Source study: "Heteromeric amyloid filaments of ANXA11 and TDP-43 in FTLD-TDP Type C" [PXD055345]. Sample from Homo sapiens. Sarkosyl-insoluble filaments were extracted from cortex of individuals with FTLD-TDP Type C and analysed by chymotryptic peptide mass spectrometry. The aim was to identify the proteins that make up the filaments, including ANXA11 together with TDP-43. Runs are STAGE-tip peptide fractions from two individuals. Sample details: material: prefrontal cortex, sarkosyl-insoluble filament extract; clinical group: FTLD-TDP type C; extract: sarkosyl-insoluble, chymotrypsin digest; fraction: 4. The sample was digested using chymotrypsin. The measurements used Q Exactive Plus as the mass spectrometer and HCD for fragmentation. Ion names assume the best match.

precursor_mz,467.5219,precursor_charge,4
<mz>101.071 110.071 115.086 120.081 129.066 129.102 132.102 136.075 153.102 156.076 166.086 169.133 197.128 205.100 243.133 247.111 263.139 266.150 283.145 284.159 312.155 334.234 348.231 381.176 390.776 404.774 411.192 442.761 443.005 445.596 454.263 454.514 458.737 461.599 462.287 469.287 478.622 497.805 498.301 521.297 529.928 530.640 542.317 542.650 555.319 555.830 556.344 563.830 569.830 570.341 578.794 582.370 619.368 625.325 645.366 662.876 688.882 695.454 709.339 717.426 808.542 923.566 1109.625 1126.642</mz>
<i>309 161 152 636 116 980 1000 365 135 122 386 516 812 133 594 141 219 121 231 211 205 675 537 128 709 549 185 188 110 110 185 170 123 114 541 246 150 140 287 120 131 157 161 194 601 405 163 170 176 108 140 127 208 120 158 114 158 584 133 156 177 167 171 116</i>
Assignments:
| m/z | ion |
|---|---|
| 101.071 | immonium Q |
| 132.102 | y_1 |
| 243.133 | y_2-NH3 |
| 266.150 | int. PVS-H2O |
| 284.159 | int. PVS |
| 348.231 | b_6^2+ |
| 404.774 | b_7^2+ |
| 445.596 | b_12^3+ |
| 462.287 | b_8^2+ |
| 478.622 | b_13^3+ |
| 497.805 | b_9^2+ |
| 555.319 | b_10^2+ |
| 619.368 | b_11^2+ |
| 695.454 | b_6 |
| 717.426 | b_13^2+ |
| 808.542 | b_7 |
| 923.566 | b_8 |
| 1109.625 | b_10 |
What it could be: {"IKRTPVIDADKPVSSQL": "99%"}
Mods: none
Theoretical neutral mass: 1866.0575 Da
Precursor mass error: +0.6 ppm
Bond coverage: 9 of 16
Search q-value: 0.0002
Protein: Cytoplasmic dynein 1 heavy chain 1 (DYNC1H1, Q14204)
Residues: 119-135
Measured neutral mass: 1866.058 Da
Stretches of unproven order: I1-V6, S14-Q16